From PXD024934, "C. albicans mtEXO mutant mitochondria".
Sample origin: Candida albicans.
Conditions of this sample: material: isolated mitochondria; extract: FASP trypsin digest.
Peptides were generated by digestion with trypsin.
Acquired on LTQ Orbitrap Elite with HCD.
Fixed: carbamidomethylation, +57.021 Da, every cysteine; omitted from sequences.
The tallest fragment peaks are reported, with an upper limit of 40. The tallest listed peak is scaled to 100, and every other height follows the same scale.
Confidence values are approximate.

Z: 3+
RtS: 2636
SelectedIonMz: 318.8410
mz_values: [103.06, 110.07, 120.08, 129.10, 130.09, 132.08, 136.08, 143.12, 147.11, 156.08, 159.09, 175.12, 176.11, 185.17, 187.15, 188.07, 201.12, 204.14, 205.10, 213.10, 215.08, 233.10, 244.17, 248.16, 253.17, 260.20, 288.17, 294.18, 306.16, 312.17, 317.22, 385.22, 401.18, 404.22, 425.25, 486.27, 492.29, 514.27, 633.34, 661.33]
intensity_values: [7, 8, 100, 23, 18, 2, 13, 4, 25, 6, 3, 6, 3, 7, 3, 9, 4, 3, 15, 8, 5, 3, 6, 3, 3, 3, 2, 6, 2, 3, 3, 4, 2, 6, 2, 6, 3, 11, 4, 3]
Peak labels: 120.08 = Imm-F, 129.10 = y1-H2O, 130.09 = y1-NH3, 147.11 = y1, 294.18 = y2, 385.22 = int LRD, 401.18 = int RDE, 404.22 = y6^2, 514.27 = int LRDE, 633.34 = a5, 661.33 = b5
Candidate: FLRDEFK
How sure: probable
Alternative assignments: none found
Mods: none; Chemical formula: C45H67N11O12; Monoisotopic mass: 953.4971 Da; Error: +4.3 ppm; Cleavages seen: 3 of 6; Organism: Candida albicans; Precursor neutral mass: 953.501 Da; Order taken from the database: L2-E5